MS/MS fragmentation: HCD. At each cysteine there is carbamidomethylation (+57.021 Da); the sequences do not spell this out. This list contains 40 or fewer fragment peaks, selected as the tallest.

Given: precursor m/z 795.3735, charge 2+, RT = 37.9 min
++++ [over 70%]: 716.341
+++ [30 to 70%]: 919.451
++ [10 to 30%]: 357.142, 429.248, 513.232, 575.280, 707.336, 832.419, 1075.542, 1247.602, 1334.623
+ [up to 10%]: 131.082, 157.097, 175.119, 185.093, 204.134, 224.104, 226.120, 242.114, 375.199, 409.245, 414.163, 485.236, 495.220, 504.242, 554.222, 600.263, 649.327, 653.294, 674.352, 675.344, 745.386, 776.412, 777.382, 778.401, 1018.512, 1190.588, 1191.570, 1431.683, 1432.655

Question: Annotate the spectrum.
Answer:
| m/z | ion |
|---|---|
| 716.341 | y15^2 |
| 919.451 | y9 |
| 357.142 | PSGD internal |
| 1075.542 | y11 |
| 832.419 | y8 |
| 707.336 | y15-H2O^2 |
| 513.232 | PSGDGV internal |
| 575.280 | y5 |
| 1247.602 | y13 |
| 1334.623 | y14 |
| 674.352 | y6 |
| 185.093 | PS internal |
| 745.386 | y7 |
| 375.199 | y3 |
| 175.119 | y1 |
| 1018.512 | y10 |
| 504.242 | y4 |
| 1431.683 | y15 |
| 157.097 | GV internal |
| 224.104 | PSG-H2O internal |
| 414.163 | PSGDG internal |
| 554.222 | b7-H2O |
| 131.082 | a2 |
| 653.294 | b8-H2O |
| 242.114 | PSG internal |

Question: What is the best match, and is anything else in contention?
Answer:
#1 SAPSGDGVSSAVAEAQ(+0.98)R: 0.99

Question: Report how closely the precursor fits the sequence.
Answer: The calculated value is m/z 795.3737, and the resulting error is -0.3 ppm.

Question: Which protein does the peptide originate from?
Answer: Eukaryotic peptide chain release factor GTP-binding subunit ERF3B (GSPT2, Q8IYD1), residues 25 to 41.

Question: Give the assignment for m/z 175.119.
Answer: The peak at m/z 175.119 is y1: the last residue (R), charge 1+.